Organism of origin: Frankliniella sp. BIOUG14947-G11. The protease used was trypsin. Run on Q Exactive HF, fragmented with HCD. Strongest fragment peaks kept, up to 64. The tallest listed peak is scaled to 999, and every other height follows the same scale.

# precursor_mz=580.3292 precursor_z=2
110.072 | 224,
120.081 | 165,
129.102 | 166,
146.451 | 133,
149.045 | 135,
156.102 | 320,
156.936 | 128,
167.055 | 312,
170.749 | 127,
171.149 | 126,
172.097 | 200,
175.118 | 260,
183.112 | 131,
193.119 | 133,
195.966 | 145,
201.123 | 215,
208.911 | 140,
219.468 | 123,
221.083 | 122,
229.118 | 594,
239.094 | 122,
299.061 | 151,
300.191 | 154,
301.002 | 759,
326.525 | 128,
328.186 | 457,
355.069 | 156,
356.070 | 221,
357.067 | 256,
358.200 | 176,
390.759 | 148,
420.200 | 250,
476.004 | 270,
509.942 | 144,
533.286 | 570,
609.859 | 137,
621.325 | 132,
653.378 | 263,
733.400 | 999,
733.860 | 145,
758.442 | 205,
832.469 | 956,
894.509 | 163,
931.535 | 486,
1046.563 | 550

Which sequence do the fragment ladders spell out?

The precursor m/z of 580.3292 at charge 2+ translates to a neutral mass of 1158.644 Da.

y series read C-terminus first; origin at water plus a proton (19.018):
y1 175.118: +156.100 = R
y3 420.200: +245.082 = a gap (could be M + N, in either order)
y4 533.286: +113.086 = L/I
y ion 733.400: +200.114 = a gap (could be L/I + S, or T + V, in either order)
y ion 832.469: +99.069 = V
y ion 931.535: +99.066 = V
y ion 1046.563: +115.028 = D
From: last y ion; to: whole peptide (MH+); difference: 113.09 = L/I

Stepping through the b ions from the N-terminus, beginning from a proton (1.007):
b2 229.118: +228.111 = a gap (could be D + L/I, or E + V, or M + P, in either order)
b3 328.186: +99.068 = V

Together the steps give LDVV<200.114>L<245.082>R, with each open stretch written as its mass. Mass does not tell L from I, so L stands for either.

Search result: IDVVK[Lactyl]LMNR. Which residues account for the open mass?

200.114: K[Lactyl], 200.116 by calculation
245.082: MN, 245.083 by calculation
The peptide's calculated mass is 1158.643 Da.

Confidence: probable, 90%
Fragment matches: 175.118 = y_1 | 201.123 = a_2 | 229.118 = b_2 | 300.191 = a_3 | 328.186 = b_3 | 420.200 = y_3 | 533.286 = y_4 | 733.400 = y_5 | 832.469 = y_6 | 931.535 = y_7 | 1046.563 = y_8